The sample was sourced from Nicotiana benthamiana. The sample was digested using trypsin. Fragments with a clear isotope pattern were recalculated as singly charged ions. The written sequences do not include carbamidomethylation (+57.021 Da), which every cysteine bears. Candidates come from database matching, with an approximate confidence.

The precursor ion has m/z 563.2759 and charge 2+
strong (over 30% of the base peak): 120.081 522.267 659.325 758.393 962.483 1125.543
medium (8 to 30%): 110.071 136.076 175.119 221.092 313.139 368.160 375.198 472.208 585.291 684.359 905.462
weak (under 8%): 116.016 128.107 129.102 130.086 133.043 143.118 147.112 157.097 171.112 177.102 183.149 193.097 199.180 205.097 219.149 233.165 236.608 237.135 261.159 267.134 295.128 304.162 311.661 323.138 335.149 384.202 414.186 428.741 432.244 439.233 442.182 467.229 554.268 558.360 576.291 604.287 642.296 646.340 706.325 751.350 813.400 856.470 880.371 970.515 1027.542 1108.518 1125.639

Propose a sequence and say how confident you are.
YGFVHFAER, probability 99%

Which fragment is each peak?
Imm-H = 110.07, Imm-F = 120.08, Imm-Y = 136.08, y1 = 175.12, internal GF-CO = 177.10, a2 = 193.10, internal GF = 205.10, b2 = 221.09, internal VH = 237.14, y2 = 304.16, b3 = 368.16, y3 = 375.20, internal FVH = 384.20, a4 = 439.23, b4 = 467.23, y4 = 522.27, precursor-H2O++ = 554.27, a5 = 576.29, b5 = 604.29, y5-NH3 = 642.30, y5 = 659.33, b6 = 751.35, y6 = 758.39, y7 = 905.46, y8 = 962.48, precursor = 1125.54

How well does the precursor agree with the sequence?
-2.7 ppm, based on a calculated m/z of 563.2774.